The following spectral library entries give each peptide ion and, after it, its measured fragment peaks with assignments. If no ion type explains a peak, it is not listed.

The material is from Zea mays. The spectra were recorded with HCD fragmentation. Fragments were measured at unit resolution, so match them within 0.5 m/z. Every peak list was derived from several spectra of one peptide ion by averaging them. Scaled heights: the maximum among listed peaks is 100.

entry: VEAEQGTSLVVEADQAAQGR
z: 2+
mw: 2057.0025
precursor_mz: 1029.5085
moz: [157.18, 175.13, 201.19, 229.20, 272.14, 300.14, 360.17, 431.31, 529.39, 614.33, 630.39, 745.44, 816.45, 817.47, 915.58, 945.51, 946.60, 1044.62, 1045.58, 1143.62, 1144.74, 1256.71, 1257.87, 1343.78, 1344.76, 1444.94, 1501.78, 1502.86]
i: [11.3, 13.4, 17.7, 18.9, 16.6, 17.2, 18.9, 12.0, 9.9, 10.3, 30.6, 18.8, 32.2, 17.6, 15.8, 75.6, 14.6, 100.0, 27.4, 68.8, 21.1, 26.2, 13.5, 32.2, 12.1, 16.4, 31.9, 14.4]
ion: ["y1-H2O", "y1", "a2", "b2", "a3", "b3", "y3", "y4", "a5", "b6", "y6", "y7", "y8", "y8 13C", "b9 or y18++", "y9", "y9 13C", "y10", "y10 13C", "y11", "y11 13C", "y12", "y12 13C", "y13", "y13 13C", "y14", "y15", "y15 13C"]
Confidence in the match: 99%

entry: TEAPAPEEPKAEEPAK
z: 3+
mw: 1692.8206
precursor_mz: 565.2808
moz: [147.16, 203.12, 218.20, 231.13, 302.17, 315.27, 435.33, 444.31, 465.02, 573.46, 613.04, 644.50, 648.55, 697.10, 732.62, 869.57, 870.59, 998.64, 1127.64, 1224.66, 1225.68, 1295.68, 1296.75]
i: [8.0, 45.8, 3.4, 48.6, 7.9, 14.1, 6.1, 4.2, 10.3, 2.8, 100.0, 4.3, 19.1, 33.7, 24.6, 23.6, 7.8, 6.0, 3.8, 15.9, 7.2, 4.8, 2.9]
ion: ["y1", "a2", "y2", "b2", "b3", "y3", "y8++", "y4", "y13+++", "y5", "y11++", "y6", "y12++", "y13++", "y14++", "y8", "y8 13C", "y9", "y10", "y11", "y11 13C", "y12", "y12 13C"]
Confidence in the match: 99%

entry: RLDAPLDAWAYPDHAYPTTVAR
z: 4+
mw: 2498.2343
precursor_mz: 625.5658
moz: [277.37, 385.34, 386.32, 456.39, 457.37, 508.52, 547.44, 566.06, 605.61, 614.60, 644.50, 645.49, 666.51, 667.51, 687.05, 696.16, 722.63, 731.67, 764.50, 781.53, 782.50, 807.56, 808.56, 824.69, 852.58, 853.54, 878.60, 879.57, 917.74, 1015.60, 1016.58, 1109.65, 1130.65, 1131.63, 1227.68, 1228.69]
i: [9.6, 28.3, 5.3, 76.4, 17.3, 31.1, 6.8, 10.0, 18.1, 79.9, 65.3, 19.4, 21.4, 6.7, 7.6, 58.1, 4.5, 45.4, 6.5, 100.0, 37.2, 49.8, 18.5, 28.7, 80.5, 32.9, 39.8, 16.2, 7.4, 17.5, 8.4, 4.7, 8.9, 4.1, 24.7, 14.4]
ion: ["b5++", "b3", "b3 13C", "b4", "b4 13C", "y9++", "y5", "y10++", "y11-H2O++", "y11++", "y6", "y6 13C", "b6", "b6 13C", "y12-H2O++", "y12++", "y13-H2O++", "y13++", "b7-NH3", "b7", "b7 13C", "y7", "y7 13C", "y14++", "b8", "b8 13C", "y8", "y8 13C", "y16++", "y9", "y9 13C", "b10", "y10", "y10 13C", "y11", "y11 13C"]
Confidence in the match: 99%

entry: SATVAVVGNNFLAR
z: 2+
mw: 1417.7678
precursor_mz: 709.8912
moz: [260.17, 529.39, 620.45, 734.48, 791.53, 890.60, 989.66, 990.65, 1060.68, 1061.67]
i: [17.8, 8.8, 6.2, 14.4, 100.0, 99.1, 62.8, 21.5, 72.0, 27.3]
ion: ["b3", "b6", "y5", "y6", "y7", "y8", "y9", "y9 13C", "y10", "y10 13C"]
Confidence in the match: 99%

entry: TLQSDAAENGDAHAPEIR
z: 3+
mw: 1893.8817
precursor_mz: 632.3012
moz: [175.19, 187.19, 215.23, 288.29, 315.31, 514.40, 540.48, 568.38, 585.40, 640.55, 676.00, 722.51, 733.54, 777.01, 793.55, 841.18, 930.50, 965.58, 1079.62]
i: [33.4, 100.0, 19.7, 33.0, 39.5, 57.5, 27.3, 15.8, 33.9, 21.8, 27.0, 35.5, 14.3, 20.5, 22.6, 14.5, 17.4, 15.2, 22.6]
ion: ["y1", "a2", "b2", "y2", "a3", "y4", "y10++", "y5-NH3", "y5", "y12++", "y13++", "y6", "y14++", "y15++", "y7", "y16++", "b9", "y9", "y10"]
Confidence in the match: 99%